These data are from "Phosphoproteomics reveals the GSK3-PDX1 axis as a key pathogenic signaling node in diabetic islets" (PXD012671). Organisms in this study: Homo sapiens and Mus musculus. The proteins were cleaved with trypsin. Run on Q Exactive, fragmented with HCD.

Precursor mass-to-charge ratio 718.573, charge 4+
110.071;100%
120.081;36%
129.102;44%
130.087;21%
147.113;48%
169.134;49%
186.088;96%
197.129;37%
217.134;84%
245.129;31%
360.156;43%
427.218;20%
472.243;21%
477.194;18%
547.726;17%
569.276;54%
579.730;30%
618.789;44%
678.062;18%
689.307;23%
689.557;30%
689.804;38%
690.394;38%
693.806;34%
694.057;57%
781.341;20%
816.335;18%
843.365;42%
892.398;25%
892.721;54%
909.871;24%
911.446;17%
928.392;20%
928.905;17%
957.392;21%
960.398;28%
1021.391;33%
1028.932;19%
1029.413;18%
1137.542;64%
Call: VPFDAATLHTSTAMAAQHGM(ox)DDD(-h2o)GTGQK
ID confidence: very weak
Runners-up: VPFDAATLHTSTAMAAQHGM(ox)D(-h2o)DDGTGQK (very weak); VPFDAATLHTSTAMAAQHGM(ox)DD(-h2o)DGTGQK (very weak)
Matched peaks (top candidate): immonium H 110.07; immonium F 120.08; y1-18 129.10; y1-17 130.09; y1 147.11; a2 169.13; GQ internal 186.09; b2 197.13; PF-28 internal 217.13; PF internal 245.13; PFD internal 360.16; y11-64^2 547.73; y11^2 579.73; y27^4 693.81; y27^4 M+1 694.06; y23^3 781.34; y25^3 843.37; y26^3 892.40; y18^2 909.87; y10-64 957.39; y19^2 960.40; y10 1021.39; y20^2 1028.93